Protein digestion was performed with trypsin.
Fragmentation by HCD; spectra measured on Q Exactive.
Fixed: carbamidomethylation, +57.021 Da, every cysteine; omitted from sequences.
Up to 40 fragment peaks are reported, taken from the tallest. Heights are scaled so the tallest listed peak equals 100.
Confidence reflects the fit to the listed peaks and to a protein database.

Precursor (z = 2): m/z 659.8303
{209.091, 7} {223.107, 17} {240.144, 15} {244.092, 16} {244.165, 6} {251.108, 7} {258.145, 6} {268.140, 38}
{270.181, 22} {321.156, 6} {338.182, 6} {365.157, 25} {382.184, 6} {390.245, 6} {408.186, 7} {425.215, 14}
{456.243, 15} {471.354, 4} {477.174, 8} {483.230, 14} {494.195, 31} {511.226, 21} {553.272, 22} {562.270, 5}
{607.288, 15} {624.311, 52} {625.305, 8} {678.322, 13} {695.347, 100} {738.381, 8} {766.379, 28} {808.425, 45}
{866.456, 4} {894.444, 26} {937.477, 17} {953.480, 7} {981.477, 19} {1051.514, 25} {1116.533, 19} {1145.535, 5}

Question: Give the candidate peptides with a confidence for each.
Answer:
  (-17.03)-QRNELAAQSYR - 0.99

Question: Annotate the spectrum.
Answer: 695.347: b6, 624.311: b5, 808.425: y7, 268.140: b2, 494.195: b4-NH3, 766.379: b7, 894.444: b8, 365.157: b3-NH3, 1051.514: y9, 553.272: y4, 511.226: b4, 981.477: b9, 937.477: y8, 244.092: int. NE, 240.144: a2, 607.288: b5-NH3, 483.230: a4, 425.215: y3, 678.322: b6-NH3, 953.480: a9, 408.186: y3-NH3, 338.182: y2, 382.184: b3, 321.156: y2-NH3

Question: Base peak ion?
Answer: The peak at m/z 695.347 belongs to b6, i.e. the first 6 residues (QRNELA), charge 1+.